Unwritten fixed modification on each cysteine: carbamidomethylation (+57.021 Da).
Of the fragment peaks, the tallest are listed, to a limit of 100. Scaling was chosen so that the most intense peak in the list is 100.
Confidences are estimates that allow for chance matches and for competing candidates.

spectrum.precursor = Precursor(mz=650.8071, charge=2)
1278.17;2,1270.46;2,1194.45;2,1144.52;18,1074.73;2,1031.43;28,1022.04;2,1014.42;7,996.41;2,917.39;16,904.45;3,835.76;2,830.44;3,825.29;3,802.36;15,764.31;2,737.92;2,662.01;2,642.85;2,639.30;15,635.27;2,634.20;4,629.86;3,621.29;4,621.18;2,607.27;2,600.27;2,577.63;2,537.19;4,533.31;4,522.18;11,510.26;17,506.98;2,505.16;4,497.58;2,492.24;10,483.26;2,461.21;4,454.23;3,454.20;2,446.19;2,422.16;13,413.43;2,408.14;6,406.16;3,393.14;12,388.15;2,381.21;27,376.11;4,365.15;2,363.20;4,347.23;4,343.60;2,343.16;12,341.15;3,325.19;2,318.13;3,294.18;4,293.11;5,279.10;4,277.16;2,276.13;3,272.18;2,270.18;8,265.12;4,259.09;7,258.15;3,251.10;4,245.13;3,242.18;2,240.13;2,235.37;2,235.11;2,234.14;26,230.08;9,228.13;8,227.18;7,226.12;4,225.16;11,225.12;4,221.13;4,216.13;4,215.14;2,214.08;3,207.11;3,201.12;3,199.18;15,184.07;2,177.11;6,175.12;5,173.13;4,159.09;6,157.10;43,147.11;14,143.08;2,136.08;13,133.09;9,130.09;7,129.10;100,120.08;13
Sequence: [Carbamyl]-IINDYEEFSK, probability 0.99
Chemical formula: C58H85N13O21
Intensity explained: 70%
Cleavages seen: 9 of 9
Protein: Caspase-8 (CASP8, Q14790)
Location: 174-183
Species: Homo sapiens
Measured neutral mass: 1299.600 Da
Stretches of unproven order: none
Fragment assignments:
129.10  a1
157.10  b1
1031.43  y8
381.21  y3
234.14  y2
1144.52  y9
510.26  y4
917.39  y7
802.36  y6
639.30  y5
147.11  y1
422.16  int YEE
136.08  imm Y
120.08  imm F
393.14  int NDY
343.16  int IND
522.18  int NDYE
492.24  y4-H2O
230.08  int ND
270.18  b2
228.13  int IN
130.09  y1-NH3
259.09  int EE
408.14  int DYE
293.11  int YE
279.10  int DY
216.13  y2-H2O
621.29  y5-H2O
363.20  y3-H2O
537.19  int DYEE
251.10  int DY-CO
265.12  int YE-CO
406.16  int EEF
207.11  int FS-CO
235.11  int FS
388.15  int EEF-H2O
242.18  a2

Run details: Taxon: Homo sapiens. Protein cleavage by trypsin. For these spectra the fragmentation method was HCD.